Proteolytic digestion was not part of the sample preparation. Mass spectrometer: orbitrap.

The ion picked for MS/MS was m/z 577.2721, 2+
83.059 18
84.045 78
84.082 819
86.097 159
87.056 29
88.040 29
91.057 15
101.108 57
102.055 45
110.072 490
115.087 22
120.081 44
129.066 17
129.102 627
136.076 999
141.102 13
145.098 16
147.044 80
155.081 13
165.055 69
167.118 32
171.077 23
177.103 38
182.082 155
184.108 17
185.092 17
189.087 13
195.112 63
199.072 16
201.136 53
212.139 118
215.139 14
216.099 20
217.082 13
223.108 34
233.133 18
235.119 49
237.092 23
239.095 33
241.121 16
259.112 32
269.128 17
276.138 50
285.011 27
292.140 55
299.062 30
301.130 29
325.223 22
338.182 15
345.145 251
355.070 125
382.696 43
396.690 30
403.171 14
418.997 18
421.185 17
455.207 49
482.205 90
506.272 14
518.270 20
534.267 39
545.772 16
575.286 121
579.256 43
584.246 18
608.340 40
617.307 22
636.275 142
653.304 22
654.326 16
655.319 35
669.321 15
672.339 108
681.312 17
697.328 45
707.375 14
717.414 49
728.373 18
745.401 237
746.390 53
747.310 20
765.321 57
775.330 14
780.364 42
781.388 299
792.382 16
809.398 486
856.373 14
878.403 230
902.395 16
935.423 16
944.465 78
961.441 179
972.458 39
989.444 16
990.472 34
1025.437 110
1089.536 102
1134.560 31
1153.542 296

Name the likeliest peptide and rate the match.
1) KM(ox)LEGPHYY [0.99]

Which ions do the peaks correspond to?
Imm-E-H2O (84.045) | Imm-K-NH3 (84.082) | Imm-L/I (86.097) | a1 (101.108) | Imm-E (102.055) | Imm-H (110.072) | Imm-Y (136.076) | internal GP (155.081) | y1 (182.082) | b2-CH4SO (212.139) | internal PH (235.119) | b2-NH3 (259.112) | b2 (276.138) | internal GPH (292.140) | internal HY (301.130) | b3-CH4SO (325.223) | y2 (345.145) | b7-NH3²⁺ (396.690) | internal EGPH (421.185) | internal GPHY (455.207) | y3 (482.205) | b4 (518.270) | b5 (575.286) | y4 (579.256) | b6-CH4SO (608.340) | y5 (636.275) | b6-H2O (654.326) | b6-NH3 (655.319) | b6 (672.339) | b7-CH4SO (745.401) | y6-H2O (747.310) | y6 (765.321) | b7-NH3 (792.382) | b7 (809.398) | y7 (878.403) | a8 (944.465) | y8-CH4SO (961.441) | b8 (972.458) | y8 (1025.437) | parent (1153.542)

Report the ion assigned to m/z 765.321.
The peak at m/z 765.321 is assigned to y6, which represents the last 6 residues (EGPHYY), charge 1+.